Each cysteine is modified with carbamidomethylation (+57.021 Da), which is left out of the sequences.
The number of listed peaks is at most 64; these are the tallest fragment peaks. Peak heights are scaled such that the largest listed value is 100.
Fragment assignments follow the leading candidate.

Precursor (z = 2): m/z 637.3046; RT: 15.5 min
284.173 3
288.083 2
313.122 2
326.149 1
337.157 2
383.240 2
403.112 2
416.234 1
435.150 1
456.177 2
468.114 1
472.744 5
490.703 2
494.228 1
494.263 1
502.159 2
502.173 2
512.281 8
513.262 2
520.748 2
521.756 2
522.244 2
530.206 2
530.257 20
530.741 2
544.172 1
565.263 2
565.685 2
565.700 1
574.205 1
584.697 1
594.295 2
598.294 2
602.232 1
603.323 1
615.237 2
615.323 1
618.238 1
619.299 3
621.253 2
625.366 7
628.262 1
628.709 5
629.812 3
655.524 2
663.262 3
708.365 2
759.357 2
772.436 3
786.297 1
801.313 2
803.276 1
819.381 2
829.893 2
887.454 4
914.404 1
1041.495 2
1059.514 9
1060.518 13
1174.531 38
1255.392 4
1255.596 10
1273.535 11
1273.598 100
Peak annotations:
| m/z | ion |
|---|---|
| 284.173 | y2 |
| 383.240 | y3 |
| 512.281 | y4 |
| 625.366 | y5 |
| 772.436 | y6 |
| 887.454 | y7 |
| 472.744 | y8^2 |
| 1059.514 | y9 |
| 530.257 | y9^2 |
| 1174.531 | y10 |
| 502.173 | b5 |
| 494.263 | y4-18 |
| 1041.495 | y9-18 |
| 1273.598 | parent |
| 288.083 | int. DDG |
| 435.150 | int. DGDF |
Plausible peptides: {"VDDGDFLEVHK": "99%"}
Modified residues: none; Calculated mass: 1272.5986 Da; Precursor mass error: -3.1 ppm; Matched intensity: 64%; Backbone bonds with an ion: 9 of 10; Precursor neutral mass: 1272.595 Da; Termini: one end was not made by the enzyme; Residues the ladder does not order: H10-K11

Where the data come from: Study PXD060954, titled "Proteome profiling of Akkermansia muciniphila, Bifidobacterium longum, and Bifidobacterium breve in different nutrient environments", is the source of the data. Source species: Akkermansia muciniphila ATCC BAA-835. The sample: strain: ATCC BAA-835; treatment: monoculture; medium: BHI base medium; material: cell pellet; time: 24 h. Digest: trypsin. The mass spectrometer used for acquisition was timsTOF Pro.